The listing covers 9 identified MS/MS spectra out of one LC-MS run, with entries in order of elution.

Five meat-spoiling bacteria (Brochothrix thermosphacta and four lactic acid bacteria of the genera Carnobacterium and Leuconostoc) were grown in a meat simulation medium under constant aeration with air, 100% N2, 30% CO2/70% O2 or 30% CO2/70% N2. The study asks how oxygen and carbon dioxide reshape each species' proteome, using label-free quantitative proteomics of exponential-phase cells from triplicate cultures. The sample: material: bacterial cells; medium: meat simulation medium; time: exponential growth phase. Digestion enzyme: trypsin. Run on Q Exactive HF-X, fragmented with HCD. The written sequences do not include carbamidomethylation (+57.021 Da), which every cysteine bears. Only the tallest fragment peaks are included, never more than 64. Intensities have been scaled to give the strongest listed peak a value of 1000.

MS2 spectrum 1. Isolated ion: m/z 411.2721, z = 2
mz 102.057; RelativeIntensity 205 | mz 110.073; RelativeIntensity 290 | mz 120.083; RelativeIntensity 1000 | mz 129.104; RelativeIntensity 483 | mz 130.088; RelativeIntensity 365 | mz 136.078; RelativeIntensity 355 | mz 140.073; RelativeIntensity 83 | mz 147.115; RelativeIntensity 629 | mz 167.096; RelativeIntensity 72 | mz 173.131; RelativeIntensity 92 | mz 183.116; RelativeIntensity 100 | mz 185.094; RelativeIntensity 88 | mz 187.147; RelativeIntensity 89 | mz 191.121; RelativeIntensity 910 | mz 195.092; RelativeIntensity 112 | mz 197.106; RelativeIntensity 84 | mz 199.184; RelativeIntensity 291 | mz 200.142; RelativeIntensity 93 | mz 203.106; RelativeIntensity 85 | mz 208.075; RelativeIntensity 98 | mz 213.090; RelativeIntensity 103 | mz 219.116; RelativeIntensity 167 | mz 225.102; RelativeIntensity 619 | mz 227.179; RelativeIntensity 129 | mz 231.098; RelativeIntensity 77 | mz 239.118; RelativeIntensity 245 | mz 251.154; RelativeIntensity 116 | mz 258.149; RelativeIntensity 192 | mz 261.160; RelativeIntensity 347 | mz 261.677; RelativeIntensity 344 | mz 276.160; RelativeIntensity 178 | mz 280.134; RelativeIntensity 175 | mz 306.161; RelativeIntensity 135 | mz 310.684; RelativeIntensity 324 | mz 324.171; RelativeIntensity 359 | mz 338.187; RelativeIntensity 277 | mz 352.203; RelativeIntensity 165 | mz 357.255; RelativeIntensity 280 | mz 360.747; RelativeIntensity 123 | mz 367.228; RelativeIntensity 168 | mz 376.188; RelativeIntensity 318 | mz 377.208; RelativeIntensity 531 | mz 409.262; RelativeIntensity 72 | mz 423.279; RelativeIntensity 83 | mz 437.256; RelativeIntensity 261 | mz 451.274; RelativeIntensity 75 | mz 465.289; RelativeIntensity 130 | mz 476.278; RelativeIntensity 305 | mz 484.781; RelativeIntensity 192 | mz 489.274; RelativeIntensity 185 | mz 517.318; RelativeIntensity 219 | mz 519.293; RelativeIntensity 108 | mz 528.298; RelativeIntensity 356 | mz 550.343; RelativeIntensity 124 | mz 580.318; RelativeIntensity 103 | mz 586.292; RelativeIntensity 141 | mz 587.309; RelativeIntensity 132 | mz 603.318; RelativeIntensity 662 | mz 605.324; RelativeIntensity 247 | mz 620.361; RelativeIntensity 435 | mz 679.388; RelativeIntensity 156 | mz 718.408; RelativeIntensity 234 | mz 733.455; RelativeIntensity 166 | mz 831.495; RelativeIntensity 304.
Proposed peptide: THIIPLK
Estimated probability: 90%
Residues the ladder does not order: P5-L6
Marked peaks: 147.115 is y1 | 129.104 is y1-H2O | 130.088 is y1-NH3 | 110.073 is immonium H | 357.255 is y3 | 239.118 is b2 | 352.203 is b3 | 465.289 is b4 | 360.747 is y6^2

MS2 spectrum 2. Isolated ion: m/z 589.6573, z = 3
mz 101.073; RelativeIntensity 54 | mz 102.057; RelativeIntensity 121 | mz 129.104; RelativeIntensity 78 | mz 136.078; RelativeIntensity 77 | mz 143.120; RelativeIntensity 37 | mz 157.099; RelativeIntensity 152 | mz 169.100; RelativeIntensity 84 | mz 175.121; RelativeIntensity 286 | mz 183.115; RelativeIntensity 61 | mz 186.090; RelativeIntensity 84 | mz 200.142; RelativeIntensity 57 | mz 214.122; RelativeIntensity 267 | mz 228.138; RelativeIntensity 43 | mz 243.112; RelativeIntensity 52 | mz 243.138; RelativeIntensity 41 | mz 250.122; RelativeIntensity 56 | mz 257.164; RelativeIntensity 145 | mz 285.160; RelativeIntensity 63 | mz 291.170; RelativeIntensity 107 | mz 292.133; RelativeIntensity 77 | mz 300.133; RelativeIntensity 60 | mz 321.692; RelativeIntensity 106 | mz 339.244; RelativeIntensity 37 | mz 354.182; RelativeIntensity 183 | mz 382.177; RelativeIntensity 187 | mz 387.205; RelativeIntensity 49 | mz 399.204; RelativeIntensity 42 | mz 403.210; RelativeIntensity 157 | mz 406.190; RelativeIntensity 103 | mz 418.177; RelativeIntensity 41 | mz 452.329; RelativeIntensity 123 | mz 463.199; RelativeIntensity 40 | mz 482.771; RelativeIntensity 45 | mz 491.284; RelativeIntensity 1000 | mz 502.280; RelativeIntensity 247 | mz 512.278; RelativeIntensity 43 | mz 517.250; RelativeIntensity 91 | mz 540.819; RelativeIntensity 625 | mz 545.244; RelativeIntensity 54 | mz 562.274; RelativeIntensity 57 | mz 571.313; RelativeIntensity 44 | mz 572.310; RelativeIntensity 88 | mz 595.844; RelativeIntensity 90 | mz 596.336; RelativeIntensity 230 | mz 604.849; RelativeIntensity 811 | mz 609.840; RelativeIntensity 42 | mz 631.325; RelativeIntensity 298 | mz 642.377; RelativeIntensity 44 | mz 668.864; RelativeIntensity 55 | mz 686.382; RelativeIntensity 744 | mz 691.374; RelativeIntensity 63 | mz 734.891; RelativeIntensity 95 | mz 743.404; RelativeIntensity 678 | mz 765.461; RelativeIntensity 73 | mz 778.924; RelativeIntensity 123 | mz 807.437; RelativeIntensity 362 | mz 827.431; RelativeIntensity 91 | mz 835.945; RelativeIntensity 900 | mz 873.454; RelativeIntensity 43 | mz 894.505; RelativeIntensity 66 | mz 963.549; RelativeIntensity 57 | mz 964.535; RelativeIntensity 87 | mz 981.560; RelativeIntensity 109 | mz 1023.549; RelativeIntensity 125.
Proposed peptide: KPILPSEEELEVNNR
Estimated probability: 90%
Residues the ladder does not order: K1-I3, P5-E7
Marked peaks: 631.325 is y5 | 175.121 is y1 | 502.280 is y4 | 403.210 is y3 | 1023.549 is b9 | 452.329 is b4 | 102.057 is immonium E | 765.461 is b7 | 894.505 is b8 | 873.454 is y7 | 512.278 is b9^2 | 339.244 is b3

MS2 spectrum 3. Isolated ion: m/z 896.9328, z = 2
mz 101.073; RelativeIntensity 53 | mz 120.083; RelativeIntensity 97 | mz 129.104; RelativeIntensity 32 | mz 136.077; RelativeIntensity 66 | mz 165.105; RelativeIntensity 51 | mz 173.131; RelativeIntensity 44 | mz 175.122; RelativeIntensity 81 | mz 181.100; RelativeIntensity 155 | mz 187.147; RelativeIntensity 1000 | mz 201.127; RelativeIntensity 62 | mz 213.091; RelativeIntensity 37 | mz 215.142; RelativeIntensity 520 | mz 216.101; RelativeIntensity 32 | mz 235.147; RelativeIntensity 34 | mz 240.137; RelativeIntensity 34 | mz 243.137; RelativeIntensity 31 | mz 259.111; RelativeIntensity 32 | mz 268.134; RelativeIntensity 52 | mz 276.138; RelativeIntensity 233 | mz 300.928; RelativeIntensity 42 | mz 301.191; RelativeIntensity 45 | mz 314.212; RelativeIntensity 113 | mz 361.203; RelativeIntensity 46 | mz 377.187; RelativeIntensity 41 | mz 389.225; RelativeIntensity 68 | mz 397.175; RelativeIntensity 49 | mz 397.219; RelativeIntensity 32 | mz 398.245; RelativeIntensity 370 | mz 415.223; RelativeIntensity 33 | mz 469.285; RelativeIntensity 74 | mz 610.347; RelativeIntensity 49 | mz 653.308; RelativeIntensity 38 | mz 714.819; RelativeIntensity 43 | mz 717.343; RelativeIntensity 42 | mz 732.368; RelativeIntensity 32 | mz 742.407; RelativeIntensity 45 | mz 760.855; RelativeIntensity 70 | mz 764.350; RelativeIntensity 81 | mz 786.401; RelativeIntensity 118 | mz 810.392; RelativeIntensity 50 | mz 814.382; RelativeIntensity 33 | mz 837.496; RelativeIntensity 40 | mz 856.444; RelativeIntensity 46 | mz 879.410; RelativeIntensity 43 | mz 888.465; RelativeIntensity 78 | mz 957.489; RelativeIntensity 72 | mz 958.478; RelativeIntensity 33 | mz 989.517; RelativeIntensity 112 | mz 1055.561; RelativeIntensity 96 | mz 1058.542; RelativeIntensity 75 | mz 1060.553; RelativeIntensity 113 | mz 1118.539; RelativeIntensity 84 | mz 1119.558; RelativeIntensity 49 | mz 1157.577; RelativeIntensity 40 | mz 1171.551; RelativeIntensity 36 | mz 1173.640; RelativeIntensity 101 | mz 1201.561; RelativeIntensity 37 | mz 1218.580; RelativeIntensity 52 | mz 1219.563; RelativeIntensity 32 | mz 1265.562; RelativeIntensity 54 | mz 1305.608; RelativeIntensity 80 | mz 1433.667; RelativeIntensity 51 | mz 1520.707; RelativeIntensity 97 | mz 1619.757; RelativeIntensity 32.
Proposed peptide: EITALM[Oxidation]GM[Oxidation]QPQEAWR
Estimated probability: 99%
Residues the ladder does not order: E1-I2, T3-A4, M6-G7, P10-A13
Marked peaks: 215.142 is a2 | 786.401 is y6 | 175.122 is y1 | 1265.562 is y10 | 101.073 is immonium Q | 361.203 is y2 | 879.410 is b8 | 1201.561 is y10-CH4SO | 415.223 is b4 | 732.368 is b7 | 397.219 is b4-H2O | 243.137 is b2

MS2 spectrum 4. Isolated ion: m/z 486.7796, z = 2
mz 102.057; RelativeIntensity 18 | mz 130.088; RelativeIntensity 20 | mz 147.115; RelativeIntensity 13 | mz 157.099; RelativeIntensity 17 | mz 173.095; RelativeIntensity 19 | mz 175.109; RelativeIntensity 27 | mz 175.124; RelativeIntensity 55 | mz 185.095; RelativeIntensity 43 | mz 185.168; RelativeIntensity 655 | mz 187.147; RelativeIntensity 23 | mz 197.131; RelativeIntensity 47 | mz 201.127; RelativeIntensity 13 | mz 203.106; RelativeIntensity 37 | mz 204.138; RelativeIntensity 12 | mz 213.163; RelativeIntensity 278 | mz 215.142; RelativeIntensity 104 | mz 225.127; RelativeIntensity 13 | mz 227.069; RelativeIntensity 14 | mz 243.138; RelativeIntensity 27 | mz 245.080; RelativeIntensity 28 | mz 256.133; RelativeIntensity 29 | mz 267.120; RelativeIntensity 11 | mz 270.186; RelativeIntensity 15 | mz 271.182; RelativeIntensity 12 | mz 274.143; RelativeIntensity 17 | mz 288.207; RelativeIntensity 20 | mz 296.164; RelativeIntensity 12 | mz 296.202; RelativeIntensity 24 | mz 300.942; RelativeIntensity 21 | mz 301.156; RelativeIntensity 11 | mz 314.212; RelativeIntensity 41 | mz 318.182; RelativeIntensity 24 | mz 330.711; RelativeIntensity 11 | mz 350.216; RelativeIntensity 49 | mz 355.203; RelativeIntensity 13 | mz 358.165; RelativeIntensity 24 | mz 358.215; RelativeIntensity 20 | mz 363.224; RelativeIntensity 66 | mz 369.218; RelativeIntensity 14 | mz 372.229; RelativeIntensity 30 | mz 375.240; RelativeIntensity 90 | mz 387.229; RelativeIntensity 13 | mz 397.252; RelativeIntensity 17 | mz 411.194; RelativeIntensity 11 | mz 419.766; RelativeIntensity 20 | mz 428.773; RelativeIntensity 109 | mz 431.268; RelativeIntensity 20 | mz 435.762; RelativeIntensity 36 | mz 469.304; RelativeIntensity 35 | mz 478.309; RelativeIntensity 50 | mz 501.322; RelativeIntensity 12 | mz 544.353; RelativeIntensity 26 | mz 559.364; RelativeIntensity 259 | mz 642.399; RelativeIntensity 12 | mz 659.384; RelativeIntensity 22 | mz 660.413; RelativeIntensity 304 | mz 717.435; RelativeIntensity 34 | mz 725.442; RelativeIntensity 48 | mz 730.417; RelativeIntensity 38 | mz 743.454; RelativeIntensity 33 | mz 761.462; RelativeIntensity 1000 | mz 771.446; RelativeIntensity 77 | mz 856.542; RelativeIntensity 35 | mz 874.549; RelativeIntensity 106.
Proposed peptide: EIADLLNGK
Estimated probability: 90%
Residues the ladder does not order: E1-I2
Marked peaks: 215.142 is a2 | 730.417 is y7 | 243.138 is b2 | 544.353 is y5 | 318.182 is y3 | 659.384 is y6 | 130.088 is y1-NH3 | 431.268 is y4 | 102.057 is a1 | 225.127 is b2-H2O | 147.115 is y1 | 204.138 is y2 | 296.164 is b3-H2O | 411.194 is b4-H2O | 301.156 is y3-NH3

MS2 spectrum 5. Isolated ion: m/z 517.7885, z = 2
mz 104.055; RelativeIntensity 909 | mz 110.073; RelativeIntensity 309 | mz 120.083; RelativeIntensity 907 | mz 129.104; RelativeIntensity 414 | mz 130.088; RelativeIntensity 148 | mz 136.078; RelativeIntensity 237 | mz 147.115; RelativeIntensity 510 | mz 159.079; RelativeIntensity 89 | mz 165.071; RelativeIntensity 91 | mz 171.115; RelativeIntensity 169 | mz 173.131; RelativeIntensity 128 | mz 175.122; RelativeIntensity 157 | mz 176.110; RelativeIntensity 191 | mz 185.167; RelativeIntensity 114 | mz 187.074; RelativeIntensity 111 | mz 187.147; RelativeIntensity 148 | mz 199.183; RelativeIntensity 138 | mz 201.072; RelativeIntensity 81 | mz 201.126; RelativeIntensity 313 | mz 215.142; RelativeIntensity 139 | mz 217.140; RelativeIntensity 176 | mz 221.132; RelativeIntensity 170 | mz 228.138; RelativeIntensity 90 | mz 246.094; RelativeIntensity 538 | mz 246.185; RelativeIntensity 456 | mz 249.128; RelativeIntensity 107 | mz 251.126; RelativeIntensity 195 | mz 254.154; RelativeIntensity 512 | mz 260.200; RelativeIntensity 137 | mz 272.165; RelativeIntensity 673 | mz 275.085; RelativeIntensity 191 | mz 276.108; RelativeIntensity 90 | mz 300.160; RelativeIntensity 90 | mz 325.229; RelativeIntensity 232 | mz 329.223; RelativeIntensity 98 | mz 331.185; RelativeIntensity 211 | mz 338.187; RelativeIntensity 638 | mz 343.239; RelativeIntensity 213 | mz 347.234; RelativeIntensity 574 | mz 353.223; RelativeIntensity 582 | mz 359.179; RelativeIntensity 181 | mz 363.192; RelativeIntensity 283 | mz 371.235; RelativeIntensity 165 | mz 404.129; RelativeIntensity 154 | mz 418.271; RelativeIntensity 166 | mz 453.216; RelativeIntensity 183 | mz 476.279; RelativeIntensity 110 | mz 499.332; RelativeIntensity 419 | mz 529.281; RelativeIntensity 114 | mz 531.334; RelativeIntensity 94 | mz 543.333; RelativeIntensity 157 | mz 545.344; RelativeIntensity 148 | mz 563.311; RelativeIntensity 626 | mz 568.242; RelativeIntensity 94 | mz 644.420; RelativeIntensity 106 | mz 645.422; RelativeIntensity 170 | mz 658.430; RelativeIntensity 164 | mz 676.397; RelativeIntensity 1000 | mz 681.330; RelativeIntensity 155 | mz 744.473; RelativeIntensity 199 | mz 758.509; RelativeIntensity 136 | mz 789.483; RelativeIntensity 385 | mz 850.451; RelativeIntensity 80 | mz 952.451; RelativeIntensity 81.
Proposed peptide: GGMIISLSEK
Estimated probability: 99%
Residues the ladder does not order: G1-M3, S8-E9
Marked peaks: 676.397 is y6 | 104.055 is immonium M | 563.311 is y5 | 246.094 is b3 | 147.115 is y1 | 129.104 is y1-H2O | 789.483 is y7 | 363.192 is y3 | 331.185 is a4 | 359.179 is b4 | 130.088 is y1-NH3 | 476.279 is y4

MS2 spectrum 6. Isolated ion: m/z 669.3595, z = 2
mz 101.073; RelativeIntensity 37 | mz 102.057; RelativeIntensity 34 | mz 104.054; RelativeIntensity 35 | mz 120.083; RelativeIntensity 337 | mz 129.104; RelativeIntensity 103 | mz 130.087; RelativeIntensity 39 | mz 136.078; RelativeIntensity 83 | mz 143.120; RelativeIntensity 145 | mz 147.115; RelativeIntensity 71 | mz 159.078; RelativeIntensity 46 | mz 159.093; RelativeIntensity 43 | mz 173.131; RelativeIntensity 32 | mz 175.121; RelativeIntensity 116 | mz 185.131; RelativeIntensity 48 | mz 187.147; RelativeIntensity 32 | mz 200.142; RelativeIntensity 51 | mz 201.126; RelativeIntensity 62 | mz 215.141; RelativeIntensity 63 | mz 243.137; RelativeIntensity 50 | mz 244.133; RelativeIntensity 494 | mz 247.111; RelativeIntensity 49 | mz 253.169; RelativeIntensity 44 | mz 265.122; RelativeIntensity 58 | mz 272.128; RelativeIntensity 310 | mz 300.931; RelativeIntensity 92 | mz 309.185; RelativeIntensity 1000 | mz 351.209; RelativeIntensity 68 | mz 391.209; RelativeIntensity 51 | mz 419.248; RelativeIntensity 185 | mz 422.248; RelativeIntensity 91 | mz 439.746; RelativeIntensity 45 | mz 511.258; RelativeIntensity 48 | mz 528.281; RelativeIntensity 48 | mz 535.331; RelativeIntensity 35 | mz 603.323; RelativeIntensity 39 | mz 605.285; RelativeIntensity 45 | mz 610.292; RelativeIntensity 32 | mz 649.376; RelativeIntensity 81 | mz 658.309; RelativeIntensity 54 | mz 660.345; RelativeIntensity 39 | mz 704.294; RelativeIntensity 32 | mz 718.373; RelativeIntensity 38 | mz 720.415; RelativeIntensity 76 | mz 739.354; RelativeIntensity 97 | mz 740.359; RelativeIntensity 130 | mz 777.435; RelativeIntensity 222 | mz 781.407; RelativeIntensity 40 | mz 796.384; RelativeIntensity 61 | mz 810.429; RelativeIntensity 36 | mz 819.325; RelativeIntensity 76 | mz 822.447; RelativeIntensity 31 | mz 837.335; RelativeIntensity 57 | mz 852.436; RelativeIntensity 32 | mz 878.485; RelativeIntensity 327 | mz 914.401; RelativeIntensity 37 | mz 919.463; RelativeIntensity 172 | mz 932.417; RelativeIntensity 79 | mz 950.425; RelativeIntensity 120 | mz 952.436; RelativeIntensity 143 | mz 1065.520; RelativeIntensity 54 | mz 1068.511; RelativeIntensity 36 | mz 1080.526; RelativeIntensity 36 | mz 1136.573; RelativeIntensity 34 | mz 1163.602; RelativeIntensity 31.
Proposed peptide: LREEIYDLMR
Estimated probability: 90%
Residues the ladder does not order: L1-R2, I5-D7, L8-M9
Marked peaks: 419.248 is y3 | 919.463 is b7 | 175.121 is y1 | 136.078 is immonium Y | 511.258 is b4-NH3 | 528.281 is b4 | 253.169 is b2-NH3 | 660.345 is parent-H2O^2 | 810.429 is y6 | 1068.511 is y8 | 104.054 is immonium M | 102.057 is immonium E | 1163.602 is b9

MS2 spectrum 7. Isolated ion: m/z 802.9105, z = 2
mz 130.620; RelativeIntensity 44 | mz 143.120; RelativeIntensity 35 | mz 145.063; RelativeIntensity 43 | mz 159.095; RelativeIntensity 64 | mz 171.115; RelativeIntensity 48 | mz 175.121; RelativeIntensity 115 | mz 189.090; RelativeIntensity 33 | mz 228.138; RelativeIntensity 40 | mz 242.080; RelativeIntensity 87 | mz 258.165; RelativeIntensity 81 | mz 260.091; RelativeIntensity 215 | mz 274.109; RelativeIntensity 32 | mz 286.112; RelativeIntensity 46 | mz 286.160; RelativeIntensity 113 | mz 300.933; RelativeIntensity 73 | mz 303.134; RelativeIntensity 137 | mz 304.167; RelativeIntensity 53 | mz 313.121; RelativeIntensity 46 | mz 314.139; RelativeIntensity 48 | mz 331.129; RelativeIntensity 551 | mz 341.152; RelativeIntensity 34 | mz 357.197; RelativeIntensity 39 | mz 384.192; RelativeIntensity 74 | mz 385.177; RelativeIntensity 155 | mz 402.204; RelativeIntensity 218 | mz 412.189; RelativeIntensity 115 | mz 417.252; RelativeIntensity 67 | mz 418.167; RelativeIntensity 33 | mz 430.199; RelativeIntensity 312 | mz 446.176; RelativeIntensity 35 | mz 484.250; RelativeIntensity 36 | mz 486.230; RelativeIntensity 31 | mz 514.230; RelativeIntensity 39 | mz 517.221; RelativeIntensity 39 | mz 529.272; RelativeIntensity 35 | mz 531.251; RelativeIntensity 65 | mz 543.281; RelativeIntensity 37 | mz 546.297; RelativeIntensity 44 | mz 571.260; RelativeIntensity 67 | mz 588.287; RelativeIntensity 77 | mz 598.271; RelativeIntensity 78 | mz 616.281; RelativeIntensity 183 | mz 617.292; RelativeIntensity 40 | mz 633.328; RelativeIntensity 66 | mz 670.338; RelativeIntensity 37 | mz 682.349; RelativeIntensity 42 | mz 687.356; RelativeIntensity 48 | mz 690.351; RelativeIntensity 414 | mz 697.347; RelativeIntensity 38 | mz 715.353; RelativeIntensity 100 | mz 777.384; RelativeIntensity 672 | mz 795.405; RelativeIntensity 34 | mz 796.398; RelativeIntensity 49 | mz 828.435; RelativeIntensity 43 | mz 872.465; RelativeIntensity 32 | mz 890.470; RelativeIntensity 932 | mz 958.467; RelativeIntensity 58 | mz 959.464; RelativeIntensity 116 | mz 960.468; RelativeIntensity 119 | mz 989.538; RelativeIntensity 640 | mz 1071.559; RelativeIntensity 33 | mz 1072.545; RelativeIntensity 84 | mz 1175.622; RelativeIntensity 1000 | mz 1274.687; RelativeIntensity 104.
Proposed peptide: GSDAVWVLSGSEIER
Estimated probability: 99%
Residues the ladder does not order: G1-S2
Marked peaks: 1175.622 is y10 | 890.470 is y8 | 777.384 is y7 | 989.538 is y9 | 331.129 is b4 | 690.351 is y6 | 430.199 is b5 | 402.204 is a5 | 260.091 is b3 | 616.281 is b6 | 303.134 is a4 | 412.189 is b5-H2O | 175.121 is y1 | 286.160 is internal-VW | 1274.687 is y11 | 715.353 is b7 | 242.080 is b3-H2O | 258.165 is internal-VW-CO | 598.271 is b6-H2O | 588.287 is a6 | 417.252 is y3 | 633.328 is y5 | 159.095 is immonium W | 304.167 is y2 | 171.115 is internal-AV | 687.356 is a7 | 313.121 is b4-H2O | 546.297 is y4 | 145.063 is b2 | 828.435 is b8 | 357.197 is internal-AVW | 143.120 is internal-AV-CO | 529.272 is y4-NH3 | 872.465 is y8-H2O | 274.109 is internal-SDA

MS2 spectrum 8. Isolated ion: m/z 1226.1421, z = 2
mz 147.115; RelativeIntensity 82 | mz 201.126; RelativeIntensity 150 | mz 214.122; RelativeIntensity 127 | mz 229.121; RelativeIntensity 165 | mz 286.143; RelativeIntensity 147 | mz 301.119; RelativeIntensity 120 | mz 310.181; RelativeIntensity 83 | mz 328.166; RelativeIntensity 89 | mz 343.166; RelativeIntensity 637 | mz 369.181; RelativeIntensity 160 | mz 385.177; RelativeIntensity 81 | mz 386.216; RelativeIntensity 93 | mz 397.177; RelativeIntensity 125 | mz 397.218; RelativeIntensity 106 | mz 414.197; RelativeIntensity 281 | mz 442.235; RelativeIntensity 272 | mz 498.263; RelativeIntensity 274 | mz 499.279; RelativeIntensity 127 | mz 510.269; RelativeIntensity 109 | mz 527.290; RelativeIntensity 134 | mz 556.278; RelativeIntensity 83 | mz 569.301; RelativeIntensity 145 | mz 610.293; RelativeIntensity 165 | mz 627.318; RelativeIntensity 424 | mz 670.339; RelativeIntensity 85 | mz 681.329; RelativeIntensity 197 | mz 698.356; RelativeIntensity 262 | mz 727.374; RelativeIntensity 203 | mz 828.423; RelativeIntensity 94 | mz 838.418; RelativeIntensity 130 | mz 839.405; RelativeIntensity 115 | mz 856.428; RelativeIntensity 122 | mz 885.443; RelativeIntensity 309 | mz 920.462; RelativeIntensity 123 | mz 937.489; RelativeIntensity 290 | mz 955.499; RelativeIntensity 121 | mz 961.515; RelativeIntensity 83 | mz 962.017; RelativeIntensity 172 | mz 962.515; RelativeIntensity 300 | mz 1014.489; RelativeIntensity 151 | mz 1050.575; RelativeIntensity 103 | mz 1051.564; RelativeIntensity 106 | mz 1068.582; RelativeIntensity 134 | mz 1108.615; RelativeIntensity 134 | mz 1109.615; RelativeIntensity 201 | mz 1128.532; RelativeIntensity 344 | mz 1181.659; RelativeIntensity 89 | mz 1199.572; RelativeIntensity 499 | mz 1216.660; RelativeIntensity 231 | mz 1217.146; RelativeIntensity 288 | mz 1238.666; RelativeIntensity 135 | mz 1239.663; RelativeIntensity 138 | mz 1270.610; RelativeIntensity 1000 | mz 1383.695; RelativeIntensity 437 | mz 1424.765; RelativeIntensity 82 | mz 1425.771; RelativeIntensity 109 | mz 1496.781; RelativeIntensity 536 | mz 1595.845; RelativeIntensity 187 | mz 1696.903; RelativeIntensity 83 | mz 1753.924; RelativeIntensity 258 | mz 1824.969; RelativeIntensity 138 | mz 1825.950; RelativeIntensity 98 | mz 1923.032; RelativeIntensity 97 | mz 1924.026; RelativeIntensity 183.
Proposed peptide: DINVNAAGTVLIAANEGTGTATSYK
Estimated probability: 99%
Residues the ladder does not order: D1-I2, G19-T20
Marked peaks: 1270.610 is y13 | 343.166 is b3 | 1496.781 is y15 | 1199.572 is y12 | 1383.695 is y14 | 627.318 is b6 | 1128.532 is y11 | 885.443 is y9 | 937.489 is b10-H2O | 498.263 is y4 | 442.235 is b4 | 698.356 is b7 | 1753.924 is y18 | 727.374 is y7 | 681.329 is b7-NH3 | 1595.845 is y16 | 610.293 is b6-NH3 | 229.121 is b2 | 1014.489 is y10 | 201.126 is a2 | 569.301 is y5 | 1824.969 is y19 | 1068.582 is b11 | 838.418 is b9-H2O | 214.122 is internal-NV | 856.428 is b9 | 955.499 is b10 | 301.119 is internal-NEG | 839.405 is b9-NH3 | 397.218 is y3 | 1051.564 is b11-NH3 | 1050.575 is b11-H2O | 828.423 is y8 | 1181.659 is b12 | 328.166 is internal-NVN | 1696.903 is y17 | 310.181 is y2 | 556.278 is b5 | 147.115 is y1

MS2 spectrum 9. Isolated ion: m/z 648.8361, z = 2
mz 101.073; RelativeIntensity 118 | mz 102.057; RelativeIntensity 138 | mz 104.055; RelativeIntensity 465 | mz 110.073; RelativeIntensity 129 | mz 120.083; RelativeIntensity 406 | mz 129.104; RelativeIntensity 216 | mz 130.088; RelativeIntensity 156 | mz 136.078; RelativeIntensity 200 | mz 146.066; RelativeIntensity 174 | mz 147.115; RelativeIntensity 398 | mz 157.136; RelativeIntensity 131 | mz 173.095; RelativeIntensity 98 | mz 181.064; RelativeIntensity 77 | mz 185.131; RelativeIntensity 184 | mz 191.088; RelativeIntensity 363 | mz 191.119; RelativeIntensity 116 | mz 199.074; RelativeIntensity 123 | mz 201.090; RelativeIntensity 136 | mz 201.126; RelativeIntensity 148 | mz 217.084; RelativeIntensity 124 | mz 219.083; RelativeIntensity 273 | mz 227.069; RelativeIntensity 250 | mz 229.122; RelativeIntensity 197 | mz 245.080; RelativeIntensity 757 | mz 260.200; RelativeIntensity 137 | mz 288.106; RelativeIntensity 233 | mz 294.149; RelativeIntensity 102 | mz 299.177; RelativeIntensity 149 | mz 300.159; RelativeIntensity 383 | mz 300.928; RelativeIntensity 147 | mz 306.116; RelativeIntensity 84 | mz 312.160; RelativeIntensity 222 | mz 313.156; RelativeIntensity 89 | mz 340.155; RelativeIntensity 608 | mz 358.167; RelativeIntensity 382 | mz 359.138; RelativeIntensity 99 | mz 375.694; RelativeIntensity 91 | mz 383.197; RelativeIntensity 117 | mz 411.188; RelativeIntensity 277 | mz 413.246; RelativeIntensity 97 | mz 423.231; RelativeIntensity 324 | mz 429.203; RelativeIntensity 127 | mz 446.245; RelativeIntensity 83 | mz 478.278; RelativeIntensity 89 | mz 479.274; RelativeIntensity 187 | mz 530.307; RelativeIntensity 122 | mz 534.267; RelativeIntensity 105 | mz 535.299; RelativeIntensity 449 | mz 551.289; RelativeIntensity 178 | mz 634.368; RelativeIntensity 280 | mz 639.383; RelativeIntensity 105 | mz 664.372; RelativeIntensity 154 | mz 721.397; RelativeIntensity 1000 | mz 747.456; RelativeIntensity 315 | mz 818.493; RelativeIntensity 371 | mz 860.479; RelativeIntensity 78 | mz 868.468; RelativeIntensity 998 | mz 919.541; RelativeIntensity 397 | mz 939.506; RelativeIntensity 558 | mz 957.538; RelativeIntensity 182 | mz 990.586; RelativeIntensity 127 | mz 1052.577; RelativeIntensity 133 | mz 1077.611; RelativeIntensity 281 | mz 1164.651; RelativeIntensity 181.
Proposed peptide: EDLAFGLQFEK
Estimated probability: 99%
Residues the ladder does not order: E1-D2, F9-E10
Marked peaks: 721.397 is y6 | 868.468 is y7 | 245.080 is b2 | 340.155 is b3-H2O | 939.506 is y8 | 120.083 is immonium F | 147.115 is y1 | 300.159 is internal-DLA | 358.167 is b3 | 423.231 is y3 | 411.188 is b4-H2O | 227.069 is b2-H2O | 129.104 is y1-H2O | 229.122 is internal-DL | 185.131 is internal-LA | 551.289 is y4 | 130.088 is y1-NH3 | 664.372 is y5 | 299.177 is internal-GLQ | 201.126 is internal-DL-CO | 102.057 is a1 | 157.136 is internal-LA-CO | 429.203 is b4 | 217.084 is a2 | 101.073 is immonium Q | 534.267 is y4-NH3 | 446.245 is internal-FGLQ
Apparently also in the isolation window: MSSATALVGSMLK, charge 2, m/z 648.35; its peaks: 219.083 is b2 | 260.200 is y2 | 306.116 is b3 | 478.278 is y4 | 535.299 is y5 | 634.368 is y6 | 747.456 is y7 | 818.493 is y8 | 919.541 is y9 | 1077.611 is y11 | 1164.651 is y12